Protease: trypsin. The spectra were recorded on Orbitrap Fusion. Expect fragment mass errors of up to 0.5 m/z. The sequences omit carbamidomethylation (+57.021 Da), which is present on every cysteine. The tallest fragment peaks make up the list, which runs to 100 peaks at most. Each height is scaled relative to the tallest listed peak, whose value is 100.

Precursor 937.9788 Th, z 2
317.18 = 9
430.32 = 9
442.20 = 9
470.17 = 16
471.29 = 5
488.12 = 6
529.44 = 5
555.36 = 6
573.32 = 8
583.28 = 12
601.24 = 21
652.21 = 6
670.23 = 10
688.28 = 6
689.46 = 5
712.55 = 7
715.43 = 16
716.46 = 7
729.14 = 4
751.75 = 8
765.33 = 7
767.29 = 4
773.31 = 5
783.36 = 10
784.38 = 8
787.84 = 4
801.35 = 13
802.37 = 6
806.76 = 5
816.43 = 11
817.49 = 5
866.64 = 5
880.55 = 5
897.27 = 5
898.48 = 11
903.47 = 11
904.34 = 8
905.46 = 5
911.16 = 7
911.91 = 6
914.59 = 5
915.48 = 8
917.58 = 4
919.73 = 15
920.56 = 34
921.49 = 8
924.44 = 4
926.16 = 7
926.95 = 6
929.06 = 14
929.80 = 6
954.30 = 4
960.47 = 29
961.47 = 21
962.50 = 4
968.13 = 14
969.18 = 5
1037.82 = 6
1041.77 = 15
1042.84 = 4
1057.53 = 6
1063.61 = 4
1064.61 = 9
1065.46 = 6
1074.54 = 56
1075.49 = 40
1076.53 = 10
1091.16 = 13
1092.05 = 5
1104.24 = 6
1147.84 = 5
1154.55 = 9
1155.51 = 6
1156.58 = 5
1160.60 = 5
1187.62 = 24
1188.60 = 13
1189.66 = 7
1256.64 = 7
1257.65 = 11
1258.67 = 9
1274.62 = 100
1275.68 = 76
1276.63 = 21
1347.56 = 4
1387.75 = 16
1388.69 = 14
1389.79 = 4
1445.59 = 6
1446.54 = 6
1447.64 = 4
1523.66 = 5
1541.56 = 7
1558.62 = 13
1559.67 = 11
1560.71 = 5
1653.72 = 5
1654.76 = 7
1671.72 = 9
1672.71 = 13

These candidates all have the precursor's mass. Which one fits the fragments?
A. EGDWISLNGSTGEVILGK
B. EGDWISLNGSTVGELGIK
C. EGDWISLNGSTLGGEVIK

Answer: A

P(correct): 0.99
Peaks accounted for:
1274.62  y13
1275.68  y13 M+1
1074.54  y11
1075.49  y11 M+1
960.47  y10
1187.62  y12
961.47  y10 M+1
601.24  b5
1387.75  y14
715.43  y7
470.17  b4-H2O
1388.69  y14 M+1
929.06  precursor-H2O++
1558.62  b15
1188.60  y12 M+1
801.35  b7
583.28  b5-H2O
898.48  b8-NH3
1257.65  y13-NH3
1559.67  b15 M+1
903.47  y9
816.43  y8
783.36  b7-H2O
670.23  b6-H2O
1671.72  b16
317.18  y3
430.32  y4
1258.67  y13-NH3 M+1
915.48  b8
573.32  a5
716.46  y7 M+1
1654.76  b16-NH3
1256.64  y13-H2O
1445.59  b14
488.12  b4
688.28  b6
802.37  b7 M+1
1057.53  y11-NH3
1446.54  b14 M+1
1653.72  b16-H2O
817.49  y8 M+1
773.31  a7
1160.60  b11
471.29  b4-H2O M+1
529.44  y5
954.30  b9-H2O